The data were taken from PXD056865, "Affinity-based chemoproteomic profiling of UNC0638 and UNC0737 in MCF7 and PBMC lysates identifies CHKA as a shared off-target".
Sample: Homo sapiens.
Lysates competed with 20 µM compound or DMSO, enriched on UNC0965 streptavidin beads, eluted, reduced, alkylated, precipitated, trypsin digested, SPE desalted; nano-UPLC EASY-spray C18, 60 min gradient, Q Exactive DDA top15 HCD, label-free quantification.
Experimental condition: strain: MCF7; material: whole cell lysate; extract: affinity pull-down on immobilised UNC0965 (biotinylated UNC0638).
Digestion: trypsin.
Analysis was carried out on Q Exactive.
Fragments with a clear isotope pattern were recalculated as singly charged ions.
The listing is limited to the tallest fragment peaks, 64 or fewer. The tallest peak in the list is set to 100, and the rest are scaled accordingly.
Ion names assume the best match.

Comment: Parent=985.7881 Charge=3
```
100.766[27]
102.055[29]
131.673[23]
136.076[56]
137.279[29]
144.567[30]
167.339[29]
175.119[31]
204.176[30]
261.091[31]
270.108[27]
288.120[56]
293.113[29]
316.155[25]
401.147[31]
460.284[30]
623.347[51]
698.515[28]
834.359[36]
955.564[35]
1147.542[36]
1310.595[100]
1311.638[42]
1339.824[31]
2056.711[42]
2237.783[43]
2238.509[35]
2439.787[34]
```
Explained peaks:
a1	102.06
imm(Y)	136.08
y1	175.12
b3-H2O	270.11
b3	288.12
EY internal	293.11
b4-H2O	401.15
y4	460.28
y5	623.35
y10	1147.54
y11	1310.60
Rank 1: EASMMEYVLYSLDLYNDSAHYALTR
Posterior probability: 90%
Mods: none | Monoisotopic mass: 2954.3466 Da | Share of listed intensity explained: 46% | Backbone bonds with an ion: 6 of 24 | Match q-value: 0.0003 | Protein's organism: Homo sapiens | Measured neutral mass: 2954.342 Da | Residues whose order the peaks leave open: E1-S3, M4-L14, N16-H20, A22-T24